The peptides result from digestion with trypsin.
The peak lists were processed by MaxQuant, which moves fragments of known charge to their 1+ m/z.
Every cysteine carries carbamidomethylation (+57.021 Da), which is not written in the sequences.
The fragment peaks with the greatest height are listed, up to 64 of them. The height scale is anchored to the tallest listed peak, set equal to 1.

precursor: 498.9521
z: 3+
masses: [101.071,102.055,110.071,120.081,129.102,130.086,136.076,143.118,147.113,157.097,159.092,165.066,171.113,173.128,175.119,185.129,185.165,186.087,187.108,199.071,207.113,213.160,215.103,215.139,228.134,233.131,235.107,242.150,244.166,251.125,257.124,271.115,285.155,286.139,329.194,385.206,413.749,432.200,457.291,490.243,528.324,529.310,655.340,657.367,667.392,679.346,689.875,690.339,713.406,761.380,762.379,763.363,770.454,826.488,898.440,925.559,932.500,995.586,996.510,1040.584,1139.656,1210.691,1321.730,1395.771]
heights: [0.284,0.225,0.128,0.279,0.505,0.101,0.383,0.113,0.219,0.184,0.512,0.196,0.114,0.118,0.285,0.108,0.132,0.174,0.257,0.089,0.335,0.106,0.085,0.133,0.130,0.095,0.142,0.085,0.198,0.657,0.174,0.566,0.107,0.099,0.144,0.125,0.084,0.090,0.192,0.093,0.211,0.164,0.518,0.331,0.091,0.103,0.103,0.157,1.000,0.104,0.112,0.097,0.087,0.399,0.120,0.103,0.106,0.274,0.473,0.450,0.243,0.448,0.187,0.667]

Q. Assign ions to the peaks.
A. 713.406 y7; 1395.771 y14; 129.102 a2; 1040.584 y10; 1210.691 y12; 826.488 y8; 101.071 Imm-Q; 1139.656 y11; 147.113 y1; 528.324 y5; 244.166 y2; 457.291 y4; 1321.730 y13-17; 157.097 b2; 257.124 int(GQA); 385.206 int(AVDV); 285.155 b3; 689.875 y14-17^2+; 925.559 y9; 130.086 y1-17; 286.139 int(AVD); 413.749 y8^2+

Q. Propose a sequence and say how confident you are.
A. VGQAVDVIGQAGRPK - very high

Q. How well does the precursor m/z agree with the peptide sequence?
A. The error is +2.0 ppm relative to the theoretical m/z of 498.9511.

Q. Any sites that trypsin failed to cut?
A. There are none.